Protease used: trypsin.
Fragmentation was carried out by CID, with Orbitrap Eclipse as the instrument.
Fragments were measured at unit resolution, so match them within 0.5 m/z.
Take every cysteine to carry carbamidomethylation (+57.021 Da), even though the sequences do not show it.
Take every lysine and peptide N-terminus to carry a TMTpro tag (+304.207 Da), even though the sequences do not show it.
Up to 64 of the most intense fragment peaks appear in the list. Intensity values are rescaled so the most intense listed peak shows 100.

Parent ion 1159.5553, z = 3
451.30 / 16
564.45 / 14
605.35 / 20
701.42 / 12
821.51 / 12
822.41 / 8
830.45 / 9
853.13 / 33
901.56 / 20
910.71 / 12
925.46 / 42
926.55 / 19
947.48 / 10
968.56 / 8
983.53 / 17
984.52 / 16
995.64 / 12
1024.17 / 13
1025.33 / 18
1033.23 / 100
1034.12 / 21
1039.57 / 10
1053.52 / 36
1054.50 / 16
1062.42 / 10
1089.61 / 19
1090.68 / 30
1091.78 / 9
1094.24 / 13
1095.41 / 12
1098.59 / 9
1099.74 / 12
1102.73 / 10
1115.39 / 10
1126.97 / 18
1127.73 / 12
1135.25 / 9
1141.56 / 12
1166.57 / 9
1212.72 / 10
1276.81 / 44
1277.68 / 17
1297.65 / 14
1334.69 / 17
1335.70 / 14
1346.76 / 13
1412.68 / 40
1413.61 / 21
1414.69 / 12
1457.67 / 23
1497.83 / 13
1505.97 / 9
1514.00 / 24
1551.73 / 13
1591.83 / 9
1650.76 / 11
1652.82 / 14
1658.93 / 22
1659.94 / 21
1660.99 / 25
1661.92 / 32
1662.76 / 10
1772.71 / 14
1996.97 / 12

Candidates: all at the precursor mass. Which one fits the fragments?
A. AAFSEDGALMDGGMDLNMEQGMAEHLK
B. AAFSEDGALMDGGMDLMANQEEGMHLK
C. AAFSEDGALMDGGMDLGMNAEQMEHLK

A. Totals of matched b and y ions: 21 for A, 17 for B and 19 for C.

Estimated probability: 0.99
Identified fragments: {"y1": 451.30, "y2": 564.45, "y3": 701.42, "y4": 830.45, "y5": 901.56, "y7": 1089.61, "y9": 1346.76, "y11": 1591.83, "y12++": 853.13, "y13++": 910.71, "y16++": 1033.23, "y17++": 1090.68, "y19++": 1212.72, "y21++": 1276.81, "b6": 925.46, "b8": 1053.52, "b9": 1166.57, "b10": 1297.65, "b11": 1412.68, "b15": 1772.71, "b26++": 1514.00, "y15-H2O++": 995.64, "y16-H2O++": 1024.17, "b6 iso1": 926.55, "b8 iso1": 1054.50, "b11 iso1": 1413.61}